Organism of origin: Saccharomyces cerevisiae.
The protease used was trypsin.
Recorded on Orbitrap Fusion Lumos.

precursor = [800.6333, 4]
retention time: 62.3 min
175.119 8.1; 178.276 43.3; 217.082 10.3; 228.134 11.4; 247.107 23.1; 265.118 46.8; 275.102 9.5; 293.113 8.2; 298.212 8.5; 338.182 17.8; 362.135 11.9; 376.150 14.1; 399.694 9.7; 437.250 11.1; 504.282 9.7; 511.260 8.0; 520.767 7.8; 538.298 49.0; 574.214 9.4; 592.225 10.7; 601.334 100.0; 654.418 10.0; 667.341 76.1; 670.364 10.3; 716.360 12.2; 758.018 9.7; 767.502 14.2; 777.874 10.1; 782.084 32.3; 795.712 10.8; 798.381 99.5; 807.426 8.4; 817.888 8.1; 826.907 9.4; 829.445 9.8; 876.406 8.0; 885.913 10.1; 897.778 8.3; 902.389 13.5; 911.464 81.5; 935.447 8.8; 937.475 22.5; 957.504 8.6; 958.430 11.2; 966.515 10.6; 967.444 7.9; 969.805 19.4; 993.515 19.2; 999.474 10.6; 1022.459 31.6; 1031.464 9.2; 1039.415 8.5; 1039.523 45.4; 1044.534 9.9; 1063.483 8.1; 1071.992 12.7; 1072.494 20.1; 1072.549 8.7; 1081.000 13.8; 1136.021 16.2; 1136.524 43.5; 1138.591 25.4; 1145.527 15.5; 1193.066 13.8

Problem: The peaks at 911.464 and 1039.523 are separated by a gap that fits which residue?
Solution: Observed 128.059, residue mass 128.059, matched to glutamine (Q).

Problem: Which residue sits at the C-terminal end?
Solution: Arginine [R].

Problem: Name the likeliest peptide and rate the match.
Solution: EYSETFYHPYKPYDIQVQLMETVYR (confidence 0.99)

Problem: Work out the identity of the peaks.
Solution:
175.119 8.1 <y1>; 178.276 43.3 <n/a>; 217.082 10.3 <int. SE>; 228.134 11.4 <int. QV>; 247.107 23.1 <n/a>; 265.118 46.8 <a2>; 275.102 9.5 <b2-H2O>; 293.113 8.2 <b2>; 298.212 8.5 <n/a>; 338.182 17.8 <y2>; 362.135 11.9 <b3-H2O>; 376.150 14.1 <int. PYD>; 399.694 9.7 <y6(2+)>; 437.250 11.1 <y3>; 504.282 9.7 <n/a>; 511.260 8.0 <y8-H2O(2+)>; 520.767 7.8 <n/a>; 538.298 49.0 <y4>; 574.214 9.4 <n/a>; 592.225 10.7 <b5-H2O>; 601.334 100.0 <n/a>; 654.418 10.0 <n/a>; 667.341 76.1 <y5>; 670.364 10.3 <n/a>; 716.360 12.2 <int. PYDIQV>; 758.018 9.7 <n/a>; 767.502 14.2 <n/a>; 777.874 10.1 <n/a>; 782.084 32.3 <n/a>; 795.712 10.8 <n/a>; 798.381 99.5 <y6>; 807.426 8.4 <n/a>; 817.888 8.1 <n/a>; 826.907 9.4 <n/a>; 829.445 9.8 <n/a>; 876.406 8.0 <n/a>; 885.913 10.1 <n/a>; 897.778 8.3 <y21(3+)>; 902.389 13.5 <n/a>; 911.464 81.5 <y7>; 935.447 8.8 <n/a>; 937.475 22.5 <n/a>; 957.504 8.6 <n/a>; 958.430 11.2 <b15-H2O(2+)>; 966.515 10.6 <n/a>; 967.444 7.9 <b15(2+)>; 969.805 19.4 <y23(3+)>; 993.515 19.2 <n/a>; 999.474 10.6 <n/a>; 1022.459 31.6 <b16-H2O(2+)>; 1031.464 9.2 <b16(2+)>; 1039.415 8.5 <b8-H2O>; 1039.523 45.4 <y8>; 1044.534 9.9 <n/a>; 1063.483 8.1 <n/a>; 1071.992 12.7 <b17-H2O(2+)>; 1072.494 20.1 <b17-NH3(2+)>; 1072.549 8.7 <n/a>; 1081.000 13.8 <b17(2+)>; 1136.021 16.2 <b18-H2O(2+)>; 1136.524 43.5 <b18-NH3(2+)>; 1138.591 25.4 <y9>; 1145.527 15.5 <n/a>; 1193.066 13.8 <b19-NH3(2+)>

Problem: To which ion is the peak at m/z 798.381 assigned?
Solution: The peak at m/z 798.381 belongs to y6, i.e. the last 6 residues (METVYR), charge 1+.

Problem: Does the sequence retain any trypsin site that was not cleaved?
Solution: There are none.